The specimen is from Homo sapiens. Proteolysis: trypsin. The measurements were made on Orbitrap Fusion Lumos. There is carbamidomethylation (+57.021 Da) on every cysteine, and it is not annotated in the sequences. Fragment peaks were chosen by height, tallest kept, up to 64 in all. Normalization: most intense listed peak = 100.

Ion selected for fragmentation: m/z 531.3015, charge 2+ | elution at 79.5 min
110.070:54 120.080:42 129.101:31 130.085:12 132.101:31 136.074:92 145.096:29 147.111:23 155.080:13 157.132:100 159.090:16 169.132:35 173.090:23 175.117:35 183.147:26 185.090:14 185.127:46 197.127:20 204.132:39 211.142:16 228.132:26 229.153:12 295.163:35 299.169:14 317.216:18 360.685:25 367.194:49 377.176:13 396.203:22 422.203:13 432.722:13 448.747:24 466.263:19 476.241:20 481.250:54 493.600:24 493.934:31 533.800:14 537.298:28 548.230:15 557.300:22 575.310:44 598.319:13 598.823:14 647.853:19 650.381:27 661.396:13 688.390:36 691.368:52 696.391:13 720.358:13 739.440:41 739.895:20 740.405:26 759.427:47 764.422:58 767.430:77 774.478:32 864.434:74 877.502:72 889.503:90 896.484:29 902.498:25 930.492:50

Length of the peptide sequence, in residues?
The peptide is 9 residues long.

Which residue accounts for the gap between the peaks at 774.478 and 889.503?
The peaks are 115.025 apart, matching aspartate (D) with residue mass 115.027.

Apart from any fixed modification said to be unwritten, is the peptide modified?
No, there is none to report.

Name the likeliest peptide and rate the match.
ATDLRPIYI
Estimated probability: 0.99
Alternative assignments: -

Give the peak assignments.
y1: 132.101
y2: 295.163
y5: 661.396
y6: 774.478
y7: 889.503
b2: 173.090
b5: 557.300
b7: 767.430
b8: 930.492
b2-H2O: 155.080
a2: 145.096
a7: 739.440
a8: 902.498
imm. Y: 136.074